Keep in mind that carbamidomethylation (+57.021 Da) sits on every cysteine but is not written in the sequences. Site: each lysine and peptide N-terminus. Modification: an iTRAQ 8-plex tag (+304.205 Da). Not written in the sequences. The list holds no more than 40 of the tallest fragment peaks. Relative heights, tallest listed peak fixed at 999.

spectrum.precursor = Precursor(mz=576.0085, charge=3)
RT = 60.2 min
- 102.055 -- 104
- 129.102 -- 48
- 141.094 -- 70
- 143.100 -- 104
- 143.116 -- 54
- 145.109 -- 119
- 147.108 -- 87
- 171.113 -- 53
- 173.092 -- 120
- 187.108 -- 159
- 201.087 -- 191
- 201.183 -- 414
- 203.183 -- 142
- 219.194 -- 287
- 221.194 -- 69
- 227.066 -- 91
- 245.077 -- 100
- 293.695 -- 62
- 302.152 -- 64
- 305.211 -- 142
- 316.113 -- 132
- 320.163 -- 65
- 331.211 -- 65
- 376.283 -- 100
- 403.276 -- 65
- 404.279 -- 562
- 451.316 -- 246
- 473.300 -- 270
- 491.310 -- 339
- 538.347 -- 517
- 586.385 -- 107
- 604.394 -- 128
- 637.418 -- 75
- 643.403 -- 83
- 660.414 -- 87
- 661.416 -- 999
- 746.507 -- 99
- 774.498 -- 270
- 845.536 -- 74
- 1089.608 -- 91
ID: VSLGLAEDVSK
Match probability: 99%
Precursor error: -5.6 ppm
Intensity explained: 74%
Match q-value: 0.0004
Protein match: 3-hydroxy-3-methylglutaryl-coenzyme A reductase (Hmgcr, P51639)
Neutral mass: 1725.004 Da
Explained peaks: 102.055 imm(E), 143.116 internal-LG-28, 171.113 internal-LG, 173.092 internal-AE-28, 187.108 internal-VS, 201.087 internal-AE, 227.066 internal-ED-18, 245.077 internal-ED, 305.211 tag ion, 316.113 internal-AED, 376.283 a1, 404.279 b1, 451.316 y1, 473.300 b2-18, 491.310 b2, 538.347 y2, 586.385 b3-18, 604.394 b3, 637.418 y3, 643.403 b4-18, 661.416 b4, 746.507 a5, 774.498 b5, 845.536 b6, 1089.608 b8

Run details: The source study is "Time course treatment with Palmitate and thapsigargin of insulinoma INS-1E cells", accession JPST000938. The sample was obtained from Rattus rattus. Protease used: trypsin. The fragmentation method was HCD, and the measurements were made on LTQ Orbitrap Velos.